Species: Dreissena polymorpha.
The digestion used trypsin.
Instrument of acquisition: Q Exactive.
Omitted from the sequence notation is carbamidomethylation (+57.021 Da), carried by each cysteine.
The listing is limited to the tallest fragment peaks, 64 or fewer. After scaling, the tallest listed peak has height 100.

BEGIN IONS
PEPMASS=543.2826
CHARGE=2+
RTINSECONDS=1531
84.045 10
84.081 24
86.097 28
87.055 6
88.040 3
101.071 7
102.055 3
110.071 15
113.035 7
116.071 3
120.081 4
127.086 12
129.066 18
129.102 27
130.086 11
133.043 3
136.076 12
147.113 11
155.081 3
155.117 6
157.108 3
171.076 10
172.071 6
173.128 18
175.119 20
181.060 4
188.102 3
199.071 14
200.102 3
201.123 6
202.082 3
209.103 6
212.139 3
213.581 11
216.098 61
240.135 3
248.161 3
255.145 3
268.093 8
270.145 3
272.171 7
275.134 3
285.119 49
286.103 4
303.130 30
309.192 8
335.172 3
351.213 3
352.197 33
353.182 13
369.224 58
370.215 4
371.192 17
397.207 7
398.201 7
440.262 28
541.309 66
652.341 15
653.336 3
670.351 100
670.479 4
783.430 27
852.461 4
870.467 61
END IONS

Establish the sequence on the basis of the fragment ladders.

Charge 2+ and m/z 543.2826 put the neutral mass of the precursor at 1084.551 Da.

y series, reading in from the C-terminus, initial value water plus a proton (19.018):
y1 175.119: +156.101 = R
y2 272.171: +97.052 = P
y3 369.224: +97.053 = P
y4 440.262: +71.038 = A
y5 541.309: +101.047 = T
y6 670.351: +129.042 = E
y7 783.430: +113.079 = L/I
y8 870.467: +87.037 = S
The whole peptide (MH+) lies 215.09 above the last y ion, matching a gap, perhaps N + T, or Q + S

b series | from N-terminus | start H+ (1.007):
b2 216.098: +215.091 = a gap, perhaps N + T, or Q + S
b3 303.130: +87.032 = S

Sequence with mass gaps: [215.091]SLETAPPR. L stands for leucine or isoleucine, which have the same mass.

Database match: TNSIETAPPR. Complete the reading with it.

The gap of 215.091 is TN, calculated 215.091.
Peptide mass: 1084.551 Da (calculated).

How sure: almost certain, 99%
Explained peaks: 84.045 = immonium E-H2O, 86.097 = immonium L/I, 87.055 = immonium N, 102.055 = immonium E, 157.108 = y1-H2O, 173.128 = SI-CO internal, 175.119 = y1, 188.102 = a2, 199.071 = b2-NH3, 201.123 = SI internal, 202.082 = NS internal, 216.098 = b2, 255.145 = y2-NH3, 270.145 = TAP internal, 272.171 = y2, 275.134 = a3, 285.119 = b3-H2O, 286.103 = b3-NH3, 303.130 = b3, 351.213 = y3-H2O, 352.197 = y3-NH3, 369.224 = y3, 398.201 = b4-H2O, 440.262 = y4, 541.309 = y5, 652.341 = y6-H2O, 670.351 = y6, 783.430 = y7, 852.461 = y8-H2O, 870.467 = y8